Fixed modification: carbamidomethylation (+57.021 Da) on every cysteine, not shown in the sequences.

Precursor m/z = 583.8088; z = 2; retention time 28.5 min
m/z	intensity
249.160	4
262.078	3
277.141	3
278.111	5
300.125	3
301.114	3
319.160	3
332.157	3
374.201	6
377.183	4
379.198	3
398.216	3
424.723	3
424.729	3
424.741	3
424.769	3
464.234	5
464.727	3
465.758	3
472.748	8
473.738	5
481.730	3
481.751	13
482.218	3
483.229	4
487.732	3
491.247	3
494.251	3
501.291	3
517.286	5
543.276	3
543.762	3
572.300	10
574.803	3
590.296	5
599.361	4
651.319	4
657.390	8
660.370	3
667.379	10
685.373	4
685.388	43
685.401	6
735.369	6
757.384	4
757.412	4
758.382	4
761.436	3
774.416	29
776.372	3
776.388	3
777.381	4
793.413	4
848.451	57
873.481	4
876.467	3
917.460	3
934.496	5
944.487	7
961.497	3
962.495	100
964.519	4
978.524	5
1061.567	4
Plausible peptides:
1) STGKPTLYNVS	0.99
Chemical formula: C51H83N13O18
Intensity explained: 63%
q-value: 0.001
Precursor neutral mass: 1165.603 Da
Explained peaks: internal YN at 278.111, y3 at 319.160, b4 at 374.201, internal YNV at 377.183, b8^2+ at 424.729, b9-H2O^2+ at 472.748, b9^2+ at 481.751, y4 at 482.218, b6 at 572.300, p-H2O^2+ at 574.803, a7 at 657.390, b7-H2O at 667.379, b7 at 685.388, y7-NH3 at 776.388, y7 at 793.413, b8 at 848.451, a9 at 934.496, b9-H2O at 944.487, y9-NH3 at 961.497, b9 at 962.495, y9 at 978.524, b10 at 1061.567

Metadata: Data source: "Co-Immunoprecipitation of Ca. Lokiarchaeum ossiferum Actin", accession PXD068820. The sample derives from Candidatus Lokiarchaeum ossiferum. Recorded for this sample: material: formaldehyde-crosslinked cell lysate; treatment: IgG beads (control); extract: immunoprecipitation, on-bead digest. For digestion, trypsin was used. Recorded on timsTOF HT.